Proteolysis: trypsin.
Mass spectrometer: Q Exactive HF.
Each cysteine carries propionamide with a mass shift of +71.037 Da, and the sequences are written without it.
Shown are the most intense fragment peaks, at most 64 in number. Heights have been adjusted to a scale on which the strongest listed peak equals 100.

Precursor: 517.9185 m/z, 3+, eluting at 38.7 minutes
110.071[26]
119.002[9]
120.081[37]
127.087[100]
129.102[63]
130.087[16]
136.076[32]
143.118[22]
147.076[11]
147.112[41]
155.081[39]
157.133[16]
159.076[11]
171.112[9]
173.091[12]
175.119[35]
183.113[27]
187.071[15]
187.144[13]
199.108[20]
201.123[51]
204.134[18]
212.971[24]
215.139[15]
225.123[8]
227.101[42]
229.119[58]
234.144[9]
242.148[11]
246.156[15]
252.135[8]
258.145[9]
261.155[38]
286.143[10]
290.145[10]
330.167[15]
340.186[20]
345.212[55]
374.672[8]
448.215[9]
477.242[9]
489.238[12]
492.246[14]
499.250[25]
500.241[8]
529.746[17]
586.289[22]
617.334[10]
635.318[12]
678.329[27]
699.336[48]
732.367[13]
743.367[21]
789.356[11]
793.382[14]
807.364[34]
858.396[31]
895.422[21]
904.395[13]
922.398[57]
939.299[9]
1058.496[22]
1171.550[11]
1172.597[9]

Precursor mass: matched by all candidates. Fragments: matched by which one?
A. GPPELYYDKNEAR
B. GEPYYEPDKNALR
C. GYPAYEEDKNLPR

It is A, GPPELYYDKNEAR.

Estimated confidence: high, 99%
Matched peaks: 127.087 (a2); 136.076 (Imm-Y); 155.081 (b2); 175.119 (y1); 246.156 (y2); 252.135 (b3); 340.186 (internal PEL); 448.215 (y7(2+)); 489.238 (y4); 529.746 (y8(2+)); 586.289 (y9(2+)); 617.334 (y5); 699.336 (y11(2+)); 732.367 (y6); 895.422 (y7); 1058.496 (y8)